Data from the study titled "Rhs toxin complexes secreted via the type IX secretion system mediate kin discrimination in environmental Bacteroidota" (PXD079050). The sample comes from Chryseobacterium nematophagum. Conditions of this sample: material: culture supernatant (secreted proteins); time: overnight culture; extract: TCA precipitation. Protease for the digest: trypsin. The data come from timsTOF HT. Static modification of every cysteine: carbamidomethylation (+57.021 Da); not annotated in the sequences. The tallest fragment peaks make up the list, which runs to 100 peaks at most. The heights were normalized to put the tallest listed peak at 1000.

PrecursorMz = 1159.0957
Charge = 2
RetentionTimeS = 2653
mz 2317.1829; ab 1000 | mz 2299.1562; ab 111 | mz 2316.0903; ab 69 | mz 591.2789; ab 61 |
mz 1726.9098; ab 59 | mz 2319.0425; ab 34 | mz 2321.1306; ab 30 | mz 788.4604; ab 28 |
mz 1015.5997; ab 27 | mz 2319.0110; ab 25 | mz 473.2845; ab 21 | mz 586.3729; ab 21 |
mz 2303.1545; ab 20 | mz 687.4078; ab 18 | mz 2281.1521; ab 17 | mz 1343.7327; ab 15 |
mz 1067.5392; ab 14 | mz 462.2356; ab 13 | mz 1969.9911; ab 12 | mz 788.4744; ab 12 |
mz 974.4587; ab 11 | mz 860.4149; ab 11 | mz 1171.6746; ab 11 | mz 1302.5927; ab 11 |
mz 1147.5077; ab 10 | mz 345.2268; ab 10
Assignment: IAYNEPATNGDGVNLTTIQGIR (very strong)
Modified residues: none; Molecular formula: C99H161N29O35; Share of listed intensity explained: 80%; Backbone bonds with an ion: 12 of 21; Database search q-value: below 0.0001; Protein match: T9SS C-terminal target domain-containing protein (D1632_04700, A0A3M7LCL1); Organism: Chryseobacterium nematophagum; Residues whose order the peaks leave open: I1-Y3, P6-T8, G10-D11, G12-V13, N14-L15, G20-R22
Matched peaks: y3 (345.23), b4 (462.24), y4 (473.28), y5 (586.37), b5 (591.28), y6 (687.41), y7 (788.46), b8 (860.41), b9 (974.46), y9 (1015.60), y11 (1171.67), b13 (1302.59), y13 (1343.73), y17 (1726.91), y19 (1969.99), p (2317.18)